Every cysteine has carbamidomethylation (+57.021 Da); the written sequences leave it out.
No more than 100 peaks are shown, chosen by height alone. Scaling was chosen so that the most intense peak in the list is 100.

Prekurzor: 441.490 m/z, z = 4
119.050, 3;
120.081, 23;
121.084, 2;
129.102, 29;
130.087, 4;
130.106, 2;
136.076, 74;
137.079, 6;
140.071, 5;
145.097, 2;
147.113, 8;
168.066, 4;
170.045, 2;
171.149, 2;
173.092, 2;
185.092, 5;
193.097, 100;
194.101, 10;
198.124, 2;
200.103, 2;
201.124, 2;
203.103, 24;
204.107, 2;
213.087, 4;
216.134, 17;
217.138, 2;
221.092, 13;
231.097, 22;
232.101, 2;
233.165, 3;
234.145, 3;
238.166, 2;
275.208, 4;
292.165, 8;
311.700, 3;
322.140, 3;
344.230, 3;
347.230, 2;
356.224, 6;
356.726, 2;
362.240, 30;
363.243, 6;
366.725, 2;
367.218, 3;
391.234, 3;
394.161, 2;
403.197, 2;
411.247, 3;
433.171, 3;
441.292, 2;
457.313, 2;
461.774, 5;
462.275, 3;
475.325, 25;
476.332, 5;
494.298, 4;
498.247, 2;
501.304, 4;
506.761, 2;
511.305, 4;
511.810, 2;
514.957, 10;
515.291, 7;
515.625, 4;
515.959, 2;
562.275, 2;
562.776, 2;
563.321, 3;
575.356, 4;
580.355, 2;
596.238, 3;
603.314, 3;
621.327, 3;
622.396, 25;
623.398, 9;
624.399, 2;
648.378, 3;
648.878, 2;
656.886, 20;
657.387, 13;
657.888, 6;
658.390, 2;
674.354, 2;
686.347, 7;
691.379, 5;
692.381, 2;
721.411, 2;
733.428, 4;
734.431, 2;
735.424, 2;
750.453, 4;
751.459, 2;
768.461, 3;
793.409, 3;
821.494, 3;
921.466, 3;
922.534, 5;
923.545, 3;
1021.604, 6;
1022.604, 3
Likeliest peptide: GYTEYKVTAQFISKK, probability 99%
From protein: Sorting nexin-15 (SNX15, Q9NRS6) | Residues: 24-38 | Organism: Homo sapiens | Order taken from the database: G1-Y2
Assignments:
- 120.08: F immonium
- 121.08: F immonium isotope
- 129.10: y1-H2O
- 130.09: y1-NH3
- 130.11: y1-H2O isotope
- 136.08: Y immonium
- 137.08: Y immonium isotope
- 145.10: internal TA-CO
- 147.11: y1
- 173.09: internal TA
- 193.10: a2
- 194.10: a2 isotope
- 198.12: internal SK-H2O
- 200.10: internal AQ
- 201.12: internal VT
- 203.10: internal TE-CO
- 204.11: internal TE-CO isotope
- 213.09: internal TE-H2O
- 216.13: internal SK
- 217.14: internal SK isotope
- 221.09: b2
- 231.10: internal TE
- 232.10: internal TE isotope
- 238.17: y4²⁺
- 275.21: y2
- 292.17: internal YK
- 311.70: y5²⁺
- 322.14: b3
- 344.23: y3-H2O
- 362.24: y3
- 363.24: y3 isotope
- 366.73: y6-H2O²⁺
- 367.22: y6-NH3²⁺
- 391.23: internal YKV
- 394.16: internal YTE
- 411.25: y7²⁺
- 433.17: b4-H2O
- 457.31: y4-H2O
- 461.77: y8²⁺
- 462.28: y8²⁺ isotope
- 475.33: y4
- 476.33: y4 isotope
- 498.25: b9-H2O²⁺
- 511.31: y9²⁺
- 511.81: y9²⁺ isotope
- 514.96: y13³⁺
- 515.29: y13³⁺ isotope
- 515.63: y13³⁺ 2nd isotope
- 515.96: y13³⁺ 3rd isotope
- 562.28: b10-H2O²⁺
- 562.78: b10-H2O²⁺ isotope
- 575.36: y10²⁺
- 596.24: b5-H2O
- 622.40: y5
- 623.40: y5 isotope
- 624.40: y5 2nd isotope
- 648.38: y11-NH3²⁺
- 648.88: y11-NH3²⁺ isotope
- 656.89: y11²⁺
- 657.39: y11²⁺ isotope
- 657.89: y11²⁺ 2nd isotope
- 658.39: y11²⁺ 3rd isotope
- 721.41: y12²⁺
- 733.43: y6-NH3
- 734.43: y6-NH3 isotope
- 750.45: y6
- 751.46: y6 isotope
- 821.49: y7
- 922.53: y8
- 923.55: y8 isotope
- 1021.60: y9
- 1022.60: y9 isotope

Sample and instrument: The origin of the sample is Homo sapiens. Proteolysis was carried out with trypsin. Acquired with HCD fragmentation.